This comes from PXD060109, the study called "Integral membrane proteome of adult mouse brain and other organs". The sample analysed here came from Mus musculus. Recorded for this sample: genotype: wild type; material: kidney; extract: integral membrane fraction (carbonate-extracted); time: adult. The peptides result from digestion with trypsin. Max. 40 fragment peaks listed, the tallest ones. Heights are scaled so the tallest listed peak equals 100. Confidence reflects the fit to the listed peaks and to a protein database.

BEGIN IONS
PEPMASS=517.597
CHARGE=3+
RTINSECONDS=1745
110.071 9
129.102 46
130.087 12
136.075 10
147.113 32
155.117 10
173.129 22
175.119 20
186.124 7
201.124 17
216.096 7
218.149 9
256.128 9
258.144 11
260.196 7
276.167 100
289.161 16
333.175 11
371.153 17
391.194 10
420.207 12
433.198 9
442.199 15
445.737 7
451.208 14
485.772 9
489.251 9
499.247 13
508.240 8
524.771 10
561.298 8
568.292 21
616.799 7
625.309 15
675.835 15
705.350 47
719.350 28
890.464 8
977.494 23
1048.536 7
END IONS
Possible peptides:
#1 LSTNSASK(+57.02)GSAVDTR, leaning
Peak identities: 175.119 is y1; 276.167 is y2; 391.194 is y3; 561.298 is y5; 705.350 is y7; 890.464 is y8; 445.737 is y8 2+; 977.494 is y9; 489.251 is y9 2+; 1048.536 is y10; 524.771 is y10 2+; 568.292 is y11 2+; 625.309 is y12 2+; 675.835 is y13 2+; 719.350 is y14 2+; 201.124 is b2; 616.799 is y12-NH3 2+; 173.129 is a2; 216.096 is int(TN); 258.144 is int(SAV)